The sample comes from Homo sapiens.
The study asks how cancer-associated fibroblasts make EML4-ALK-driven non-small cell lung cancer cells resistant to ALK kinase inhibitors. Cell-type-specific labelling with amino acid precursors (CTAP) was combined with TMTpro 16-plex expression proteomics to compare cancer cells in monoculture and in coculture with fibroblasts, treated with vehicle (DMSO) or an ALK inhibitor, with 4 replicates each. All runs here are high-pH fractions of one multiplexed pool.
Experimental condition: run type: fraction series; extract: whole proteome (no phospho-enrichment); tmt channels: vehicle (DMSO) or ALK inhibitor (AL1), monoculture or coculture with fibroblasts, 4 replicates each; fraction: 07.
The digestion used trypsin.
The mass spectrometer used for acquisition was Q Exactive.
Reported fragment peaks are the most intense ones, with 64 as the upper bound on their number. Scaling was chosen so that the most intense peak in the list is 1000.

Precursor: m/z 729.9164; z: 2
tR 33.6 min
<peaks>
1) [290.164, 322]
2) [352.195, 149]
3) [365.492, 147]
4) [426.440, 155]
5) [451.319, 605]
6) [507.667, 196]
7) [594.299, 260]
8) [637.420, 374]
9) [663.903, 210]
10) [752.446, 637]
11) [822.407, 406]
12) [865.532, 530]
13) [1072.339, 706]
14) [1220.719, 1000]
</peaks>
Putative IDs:
1. HTLNQIDSVK(tmtpro), 99%
Mods: a TMTpro tag on K10
Share of listed intensity explained: 70%
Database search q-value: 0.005
Source protein: Alpha-2-HS-glycoprotein (AHSG, P12763)
Protein positions: 58-67
Matched peaks:
<peaks>
1) [290.164, 322] <?>
2) [352.195, 149] <b3>
3) [365.492, 147] <?>
4) [426.440, 155] <?>
5) [451.319, 605] <y1>
6) [507.667, 196] <?>
7) [594.299, 260] <b5>
8) [637.420, 374] <y3>
9) [663.903, 210] <?>
10) [752.446, 637] <y4>
11) [822.407, 406] <b7>
12) [865.532, 530] <y5>
13) [1072.339, 706] <?>
14) [1220.719, 1000] <y8>
</peaks>